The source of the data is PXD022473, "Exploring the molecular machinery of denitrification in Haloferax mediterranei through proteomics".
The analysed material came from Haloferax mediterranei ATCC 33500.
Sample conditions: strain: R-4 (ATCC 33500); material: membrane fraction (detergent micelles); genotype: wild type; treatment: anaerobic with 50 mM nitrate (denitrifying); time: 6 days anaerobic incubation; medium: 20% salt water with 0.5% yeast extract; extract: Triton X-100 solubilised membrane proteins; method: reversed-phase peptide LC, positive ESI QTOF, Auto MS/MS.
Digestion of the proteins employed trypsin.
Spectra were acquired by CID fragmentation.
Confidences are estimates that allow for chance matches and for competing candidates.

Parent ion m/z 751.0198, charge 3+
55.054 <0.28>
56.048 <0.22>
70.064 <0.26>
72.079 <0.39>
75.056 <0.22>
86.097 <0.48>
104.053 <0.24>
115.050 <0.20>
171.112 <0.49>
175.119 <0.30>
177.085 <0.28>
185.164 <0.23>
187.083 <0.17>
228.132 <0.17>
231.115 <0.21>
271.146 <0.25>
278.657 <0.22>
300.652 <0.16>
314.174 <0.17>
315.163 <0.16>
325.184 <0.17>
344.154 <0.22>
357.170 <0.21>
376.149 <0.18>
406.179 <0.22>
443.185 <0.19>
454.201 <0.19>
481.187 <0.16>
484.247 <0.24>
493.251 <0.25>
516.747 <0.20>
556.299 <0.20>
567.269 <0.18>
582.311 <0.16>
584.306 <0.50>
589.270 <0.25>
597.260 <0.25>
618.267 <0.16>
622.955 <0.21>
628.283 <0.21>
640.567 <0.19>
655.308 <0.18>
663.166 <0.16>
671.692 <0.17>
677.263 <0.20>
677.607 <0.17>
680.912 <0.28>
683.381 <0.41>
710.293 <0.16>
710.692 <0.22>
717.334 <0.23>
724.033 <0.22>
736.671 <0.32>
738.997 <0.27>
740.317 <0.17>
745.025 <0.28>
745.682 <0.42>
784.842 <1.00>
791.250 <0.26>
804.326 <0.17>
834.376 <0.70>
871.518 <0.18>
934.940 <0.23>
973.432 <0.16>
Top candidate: TPASNLVPYDGGHEFFASEGR
Est. probability: 90%
Not ruled out: none
Mass error: +1.5 ppm; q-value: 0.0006; From protein: Alpha/beta hydrolase (HFX_1650, I3R546); Protein positions: 204-224; Precursor neutral mass: 2250.038 Da; Order taken from the database: P2-S4, N5-L6, P8-D10, G11-H13, E14-G20
Marked peaks:
55.054 <0.28> [unknown]
56.048 <0.22> [unknown]
70.064 <0.26> [immonium P]
72.079 <0.39> [immonium V]
75.056 <0.22> [unknown]
86.097 <0.48> [immonium L/I]
104.053 <0.24> [unknown]
115.050 <0.20> [unknown]
171.112 <0.49> [a2]
175.119 <0.30> [y1]
177.085 <0.28> [unknown]
185.164 <0.23> [unknown]
187.083 <0.17> [unknown]
228.132 <0.17> [unknown]
231.115 <0.21> [unknown]
271.146 <0.25> [unknown]
278.657 <0.22> [unknown]
300.652 <0.16> [unknown]
314.174 <0.17> [unknown]
315.163 <0.16> [unknown]
325.184 <0.17> [unknown]
344.154 <0.22> [y3-17]
357.170 <0.21> [b4]
376.149 <0.18> [internal PYD]
406.179 <0.22> [unknown]
443.185 <0.19> [unknown]
454.201 <0.19> [b5-17]
481.187 <0.16> [unknown]
484.247 <0.24> [unknown]
493.251 <0.25> [unknown]
516.747 <0.20> [unknown]
556.299 <0.20> [unknown]
567.269 <0.18> [b6-17]
582.311 <0.16> [unknown]
584.306 <0.50> [b6]
589.270 <0.25> [unknown]
597.260 <0.25> [y11^2]
618.267 <0.16> [unknown]
622.955 <0.21> [unknown]
628.283 <0.21> [unknown]
640.567 <0.19> [unknown]
655.308 <0.18> [b13^2]
663.166 <0.16> [unknown]
671.692 <0.17> [unknown]
677.263 <0.20> [unknown]
677.607 <0.17> [unknown]
680.912 <0.28> [unknown]
683.381 <0.41> [b7]
710.293 <0.16> [unknown]
710.692 <0.22> [unknown]
717.334 <0.23> [y20^3]
724.033 <0.22> [unknown]
736.671 <0.32> [unknown]
738.997 <0.27> [unknown]
740.317 <0.17> [unknown]
745.025 <0.28> [prec-18^3]
745.682 <0.42> [unknown]
784.842 <1.00> [y14^2]
791.250 <0.26> [unknown]
804.326 <0.17> [unknown]
834.376 <0.70> [y15^2]
871.518 <0.18> [unknown]
934.940 <0.23> [unknown]
973.432 <0.16> [unknown]